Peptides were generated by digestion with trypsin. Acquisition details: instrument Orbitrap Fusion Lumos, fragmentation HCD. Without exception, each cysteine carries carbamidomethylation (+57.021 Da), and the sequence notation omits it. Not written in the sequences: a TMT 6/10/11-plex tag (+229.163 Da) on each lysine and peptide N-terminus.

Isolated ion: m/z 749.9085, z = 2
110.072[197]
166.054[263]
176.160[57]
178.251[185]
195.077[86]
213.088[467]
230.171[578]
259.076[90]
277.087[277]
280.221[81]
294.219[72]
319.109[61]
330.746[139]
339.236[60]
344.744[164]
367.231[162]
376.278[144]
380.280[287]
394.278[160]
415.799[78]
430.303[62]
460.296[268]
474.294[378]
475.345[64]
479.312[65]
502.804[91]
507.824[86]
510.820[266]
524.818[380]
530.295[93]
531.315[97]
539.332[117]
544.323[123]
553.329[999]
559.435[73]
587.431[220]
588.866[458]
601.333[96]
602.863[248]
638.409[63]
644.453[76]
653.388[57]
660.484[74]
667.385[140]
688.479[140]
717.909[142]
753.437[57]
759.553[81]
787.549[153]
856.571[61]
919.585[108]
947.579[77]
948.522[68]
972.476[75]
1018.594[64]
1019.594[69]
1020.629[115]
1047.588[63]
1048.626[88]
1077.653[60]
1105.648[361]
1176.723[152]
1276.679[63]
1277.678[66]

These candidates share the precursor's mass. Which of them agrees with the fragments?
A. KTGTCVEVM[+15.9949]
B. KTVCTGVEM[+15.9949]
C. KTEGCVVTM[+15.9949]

Choice B (KTVCTGVEM[+15.9949]).

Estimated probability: 99%
Peak assignments: 166.054 (y1), 230.171 (tag ion), 277.087 (y2-H2O), 319.109 (int(CTG)), 474.294 (b4++), 524.818 (b5++), 544.323 (b6-H2O++), 553.329 (b6++), 559.435 (a1), 587.431 (b1), 602.863 (b7++), 660.484 (a2), 667.385 (b8++), 688.479 (b2), 717.909 (precursor-CH4SO++), 759.553 (a3), 787.549 (b3), 919.585 (a4), 947.579 (b4), 1020.629 (a5), 1048.626 (b5), 1077.653 (a6), 1105.648 (b6)